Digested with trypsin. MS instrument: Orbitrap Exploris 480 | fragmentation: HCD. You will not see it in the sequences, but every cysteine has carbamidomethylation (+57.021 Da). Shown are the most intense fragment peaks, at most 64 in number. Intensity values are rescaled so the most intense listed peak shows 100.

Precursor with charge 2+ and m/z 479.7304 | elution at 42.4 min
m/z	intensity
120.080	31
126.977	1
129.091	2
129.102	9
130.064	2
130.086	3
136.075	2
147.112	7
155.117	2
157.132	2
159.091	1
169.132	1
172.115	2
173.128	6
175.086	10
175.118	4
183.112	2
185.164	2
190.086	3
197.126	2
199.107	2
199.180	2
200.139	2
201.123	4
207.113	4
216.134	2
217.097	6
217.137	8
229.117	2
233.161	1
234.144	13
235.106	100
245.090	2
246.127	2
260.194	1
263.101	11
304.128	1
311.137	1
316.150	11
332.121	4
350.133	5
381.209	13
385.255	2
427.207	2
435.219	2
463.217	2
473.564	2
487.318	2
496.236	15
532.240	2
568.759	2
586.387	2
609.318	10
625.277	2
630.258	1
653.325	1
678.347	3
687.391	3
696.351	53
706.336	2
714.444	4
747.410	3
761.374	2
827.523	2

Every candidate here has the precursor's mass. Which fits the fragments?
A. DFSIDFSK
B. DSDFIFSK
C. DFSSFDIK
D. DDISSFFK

Answer: A
How many b and y ions does each candidate match? 9 for A, 3 for B, 6 for C and 1 for D.

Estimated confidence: 0.99
Ion assignments: 147.112 (y1 +K), 234.144 (y2 +S), 381.209 (y3 +F), 496.236 (y4 +D), 609.318 (y5 +I), 696.351 (y6 +S), 263.101 (b2 +DF), 350.133 (b3 +S), 463.217 (b4 +I), 129.102 (y1-H2O), 130.086 (y1-NH3), 216.134 (y2-H2O), 678.347 (y6-H2O), 245.090 (b2-H2O), 332.121 (b3-H2O), 235.106 (a2), 435.219 (a4), 173.128 (internal-SI-CO), 183.112 (internal-SI-H2O), 201.123 (internal-SI), 229.117 (internal-ID), 316.150 (internal-SID), 120.080 (immonium F)